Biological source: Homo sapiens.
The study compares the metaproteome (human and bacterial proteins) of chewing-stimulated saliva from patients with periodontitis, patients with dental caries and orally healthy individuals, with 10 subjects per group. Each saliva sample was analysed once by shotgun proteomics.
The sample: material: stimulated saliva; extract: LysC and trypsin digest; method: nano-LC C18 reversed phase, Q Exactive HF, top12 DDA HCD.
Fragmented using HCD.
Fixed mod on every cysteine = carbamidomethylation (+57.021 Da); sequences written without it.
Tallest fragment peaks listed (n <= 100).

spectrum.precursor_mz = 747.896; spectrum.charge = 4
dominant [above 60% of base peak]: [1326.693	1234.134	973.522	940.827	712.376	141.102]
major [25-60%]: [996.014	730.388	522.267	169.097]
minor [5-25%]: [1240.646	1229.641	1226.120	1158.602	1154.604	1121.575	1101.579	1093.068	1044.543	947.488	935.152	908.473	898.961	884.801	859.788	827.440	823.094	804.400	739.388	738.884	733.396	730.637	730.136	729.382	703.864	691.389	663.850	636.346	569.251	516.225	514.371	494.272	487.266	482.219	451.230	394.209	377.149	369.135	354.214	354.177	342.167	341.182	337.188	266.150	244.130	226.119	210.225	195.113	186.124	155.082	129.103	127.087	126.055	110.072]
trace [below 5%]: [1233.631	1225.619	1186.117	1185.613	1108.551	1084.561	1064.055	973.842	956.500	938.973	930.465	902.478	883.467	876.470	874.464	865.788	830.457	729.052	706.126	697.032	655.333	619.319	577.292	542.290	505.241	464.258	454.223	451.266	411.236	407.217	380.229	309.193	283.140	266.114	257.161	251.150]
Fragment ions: y28(3+) = 940.827; a2 = 141.102; y24(2+) = 1234.134; y26(2+) = 1326.693; b2 = 169.097; y19(2+) = 996.014; b8-NH3 = 730.388; y3 = 341.182; y20(2+) = 1044.543; y18(2+) = 947.488; y22(2+) = 1121.575; y21(2+) = 1093.068; y2-H2O = 226.119; internal KPQ = 354.214; internal GK = 186.124; y29(4+) = 730.136; b3 = 266.150; y17(2+) = 898.961; y24(3+) = 823.094; y26(3+) = 884.801; internal GP-CO = 127.087; b4 = 337.188; y2 = 244.130; y13(2+) = 729.382; internal GP = 155.082; y4-H2O = 451.230; b14-H2O(2+) = 636.346; y27(3+) = 908.473; b5 = 394.209; internal QQP = 354.177; y24-NH3(2+) isotope = 1226.120; internal PP = 195.113; y23(2+) isotope = 1186.117; internal GKPQ = 411.236; internal PPAGK = 451.266; internal PQG = 283.140; internal AGK = 257.161; y21(3+) = 729.052; y24-NH3(2+) = 1225.619; b27(3+) = 883.467; y25(3+) = 865.788; y21-NH3(2+) = 1084.561; y18-NH3(2+) = 938.973; y23(2+) = 1185.613; a4 = 309.193
Best hit: APPAGKPQGPPPPPQGGRPPRPAQ[Deamidated]GQQPPQ
Estimated confidence: 40%
Lower-ranked matches: APPAGKPQGPPPPPQGGRPPRPAQGQ[Deamidated]QPPQ, probability 40%; APPAGKPQGPPPPPQGGRPPRPAQGQQ[Deamidated]PPQ, probability 5%; APPAGKPQGPPPPPQ[Deamidated]GGRPPRPAQGQQPPQ, probability 5%
Localization is not certain.
Protein: Basic salivary proline-rich protein 4 (PRB4, P10163)
Taxon: Homo sapiens
Observed mass: 2987.555 Da